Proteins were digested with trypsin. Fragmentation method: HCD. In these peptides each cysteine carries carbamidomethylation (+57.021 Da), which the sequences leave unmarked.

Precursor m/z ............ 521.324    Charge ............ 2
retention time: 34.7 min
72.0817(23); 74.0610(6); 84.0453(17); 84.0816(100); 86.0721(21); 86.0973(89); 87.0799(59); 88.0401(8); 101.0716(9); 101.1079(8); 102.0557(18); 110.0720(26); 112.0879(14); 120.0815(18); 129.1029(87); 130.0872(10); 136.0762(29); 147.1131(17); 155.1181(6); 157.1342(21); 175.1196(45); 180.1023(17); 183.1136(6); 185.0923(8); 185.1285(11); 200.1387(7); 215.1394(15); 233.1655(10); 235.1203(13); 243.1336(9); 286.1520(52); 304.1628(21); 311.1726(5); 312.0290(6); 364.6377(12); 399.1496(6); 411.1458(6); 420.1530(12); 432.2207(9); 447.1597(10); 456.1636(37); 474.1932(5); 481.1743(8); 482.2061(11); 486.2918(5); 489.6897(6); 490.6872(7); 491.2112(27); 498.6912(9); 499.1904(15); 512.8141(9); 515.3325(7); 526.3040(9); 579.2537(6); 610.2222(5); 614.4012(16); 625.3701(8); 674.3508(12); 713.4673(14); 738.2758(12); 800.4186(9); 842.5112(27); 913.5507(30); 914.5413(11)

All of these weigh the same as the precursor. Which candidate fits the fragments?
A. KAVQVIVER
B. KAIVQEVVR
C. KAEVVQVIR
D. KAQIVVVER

C fits best. Count the b and y ions that match: 5 for A, 4 for B, 7 for C and 5 for D.

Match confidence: 0.99
Peak labels: y1 +R (175.1196); y4 +QVI (515.3325); y5 +V (614.4012); y6 +V (713.4673); y7 +E (842.5112); y8 +A (913.5507); b2 +KA (200.1387); b2-NH3 (183.1136); b3-H2O (311.1726); a1 (101.1079); parent-NH3 2+ (512.8141); Imm-V (72.0817); Imm-E-H2O (84.0453); Imm-K-NH3 (84.0816); Imm-L/I (86.0973); Imm-Q (101.0716); Imm-E (102.0557); Imm-R-NH3 (112.0879)